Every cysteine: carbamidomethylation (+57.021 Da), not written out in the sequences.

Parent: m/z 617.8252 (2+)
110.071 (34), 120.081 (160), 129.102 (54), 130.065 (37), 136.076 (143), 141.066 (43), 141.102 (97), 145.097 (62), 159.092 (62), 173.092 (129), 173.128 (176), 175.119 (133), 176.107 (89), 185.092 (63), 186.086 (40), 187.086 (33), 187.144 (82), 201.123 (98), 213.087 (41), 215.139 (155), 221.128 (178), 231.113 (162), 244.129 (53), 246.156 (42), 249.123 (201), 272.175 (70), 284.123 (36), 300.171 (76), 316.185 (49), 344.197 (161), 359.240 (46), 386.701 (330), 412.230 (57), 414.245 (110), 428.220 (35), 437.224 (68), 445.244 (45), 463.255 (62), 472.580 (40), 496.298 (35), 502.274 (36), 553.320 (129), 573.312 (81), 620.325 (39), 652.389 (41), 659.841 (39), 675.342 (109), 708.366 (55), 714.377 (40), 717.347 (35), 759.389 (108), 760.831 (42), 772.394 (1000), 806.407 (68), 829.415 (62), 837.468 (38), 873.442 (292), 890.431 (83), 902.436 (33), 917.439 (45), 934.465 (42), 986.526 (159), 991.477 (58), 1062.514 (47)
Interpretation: FTITPGSEQVR
P(correct): 99%
Mods: none
Error: +0.4 ppm
Backbone bonds with an ion: 5 of 10
From protein: Aconitate hydratase, mitochondrial (A0A0F7SWH2)
Residues: 413-423
Precursor neutral mass: 1233.636 Da
Residues the ladder does not order: F1-T2, G6-V10
Annotated peaks: 772.394 -> y7, 386.701 -> y7^2+, 873.442 -> y8, 249.123 -> b2, 221.128 -> a2, 231.113 -> b2-18, 344.197 -> b3-18, 120.081 -> imm. F, 986.526 -> y9, 215.139 -> internal TI, 175.119 -> y1, 675.342 -> y6, 187.144 -> internal TI-28, 437.224 -> y8^2+, 463.255 -> b4, 316.185 -> internal TIT, 445.244 -> b4-18, 428.220 -> y8-18^2+

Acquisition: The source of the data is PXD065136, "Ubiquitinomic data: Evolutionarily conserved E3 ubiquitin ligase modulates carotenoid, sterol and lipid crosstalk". The sample was obtained from Phaffia rhodozyma. Conditions of this sample: strain: CBS 6938; material: cells; time: 12 h culture; extract: K-ε-GG ubiquitin remnant peptide enrichment. Proteolysis: trypsin. Setup: Q Exactive HF-X, HCD.